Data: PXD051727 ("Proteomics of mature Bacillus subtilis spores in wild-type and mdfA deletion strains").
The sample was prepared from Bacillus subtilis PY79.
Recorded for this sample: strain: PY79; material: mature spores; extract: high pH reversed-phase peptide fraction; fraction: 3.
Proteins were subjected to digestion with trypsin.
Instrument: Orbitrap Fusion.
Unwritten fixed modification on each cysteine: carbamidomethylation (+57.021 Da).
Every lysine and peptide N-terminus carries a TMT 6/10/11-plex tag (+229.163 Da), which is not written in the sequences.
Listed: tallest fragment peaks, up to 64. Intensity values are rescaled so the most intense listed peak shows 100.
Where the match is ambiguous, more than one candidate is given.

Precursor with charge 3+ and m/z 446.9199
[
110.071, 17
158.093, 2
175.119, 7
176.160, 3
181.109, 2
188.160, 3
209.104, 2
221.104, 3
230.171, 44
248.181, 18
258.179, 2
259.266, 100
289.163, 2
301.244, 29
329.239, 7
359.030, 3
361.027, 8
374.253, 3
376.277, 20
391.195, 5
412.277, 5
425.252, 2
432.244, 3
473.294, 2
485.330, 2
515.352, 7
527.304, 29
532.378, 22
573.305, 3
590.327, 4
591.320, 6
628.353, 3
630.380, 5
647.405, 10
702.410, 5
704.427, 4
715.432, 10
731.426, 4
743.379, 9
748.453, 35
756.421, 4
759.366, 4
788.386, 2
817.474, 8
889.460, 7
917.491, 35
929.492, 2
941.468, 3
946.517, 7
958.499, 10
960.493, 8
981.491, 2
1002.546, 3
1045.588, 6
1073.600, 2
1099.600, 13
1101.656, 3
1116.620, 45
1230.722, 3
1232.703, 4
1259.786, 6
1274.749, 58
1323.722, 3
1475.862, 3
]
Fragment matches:
- cleaved tag, 230.171
- y2-NH3^2+, 258.179
- a1, 301.244
- b1, 329.239
- y1, 376.277
- b2-CH4SO, 412.277
- y5^2+, 432.244
- y2-NH3, 515.352
- b3-CH4SO, 527.304
- y2, 532.378
- b4-CH4SO, 628.353
- y3-NH3, 630.380
- y3, 647.405
- y4-NH3, 731.426
- b5-CH4SO, 743.379
- y4, 748.453
- y6-CH4SO, 946.517
Call: VM[+15.9949]DTDRK (0.99)
Modified residues: oxidation on M2; Chemical formula: C50[13C]8H101N13[15N]2O18S; Calculated monoisotopic mass: 1337.7379 Da; Error: -0.0 ppm; Intensity explained: 35%; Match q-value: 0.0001; Protein: Sporulation protein YdcC (ydcC, P96619); Protein's organism: Bacillus subtilis; Neutral mass: 1337.738 Da